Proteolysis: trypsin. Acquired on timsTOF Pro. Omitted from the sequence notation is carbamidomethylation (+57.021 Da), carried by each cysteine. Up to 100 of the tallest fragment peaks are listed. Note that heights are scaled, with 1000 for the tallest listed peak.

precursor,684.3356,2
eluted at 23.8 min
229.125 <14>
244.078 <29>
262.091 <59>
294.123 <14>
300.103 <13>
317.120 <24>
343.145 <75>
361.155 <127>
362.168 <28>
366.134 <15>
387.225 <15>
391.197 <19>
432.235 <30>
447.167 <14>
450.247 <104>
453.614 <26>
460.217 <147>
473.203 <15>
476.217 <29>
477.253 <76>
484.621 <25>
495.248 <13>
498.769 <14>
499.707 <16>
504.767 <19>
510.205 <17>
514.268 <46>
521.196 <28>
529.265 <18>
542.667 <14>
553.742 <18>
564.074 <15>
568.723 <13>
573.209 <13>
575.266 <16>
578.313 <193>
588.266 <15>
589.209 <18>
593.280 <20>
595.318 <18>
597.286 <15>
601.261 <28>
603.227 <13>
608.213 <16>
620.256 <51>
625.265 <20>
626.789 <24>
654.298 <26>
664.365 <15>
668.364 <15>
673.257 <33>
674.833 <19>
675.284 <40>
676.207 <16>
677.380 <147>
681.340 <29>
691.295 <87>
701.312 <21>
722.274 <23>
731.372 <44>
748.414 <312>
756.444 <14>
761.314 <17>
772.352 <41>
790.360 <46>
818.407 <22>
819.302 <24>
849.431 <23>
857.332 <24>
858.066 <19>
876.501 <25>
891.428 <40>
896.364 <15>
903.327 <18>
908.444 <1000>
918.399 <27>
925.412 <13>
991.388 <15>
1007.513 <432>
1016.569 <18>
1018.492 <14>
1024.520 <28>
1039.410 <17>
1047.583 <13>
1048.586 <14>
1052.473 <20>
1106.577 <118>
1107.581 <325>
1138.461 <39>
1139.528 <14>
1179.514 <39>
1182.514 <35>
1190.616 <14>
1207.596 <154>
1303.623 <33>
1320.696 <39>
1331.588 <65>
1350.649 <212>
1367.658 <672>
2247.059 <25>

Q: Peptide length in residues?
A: Number of residues: 11.

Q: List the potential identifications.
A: CTVVCAVQQFR, near certain

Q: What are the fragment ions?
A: [(450.247, "y3"), (578.313, "y4"), (677.380, "y5"), (748.414, "y6"), (908.444, "y7"), (1007.513, "y8"), (1106.577, "y9"), (361.155, "b3"), (620.256, "b5"), (691.295, "b6"), (790.360, "b7"), (432.235, "y3-H2O"), (891.428, "y7-NH3"), (1190.616, "y10-NH3"), (595.318, "y10-H2O++"), (244.078, "b2-H2O"), (343.145, "b3-H2O"), (772.352, "b7-H2O"), (1367.658, "p")]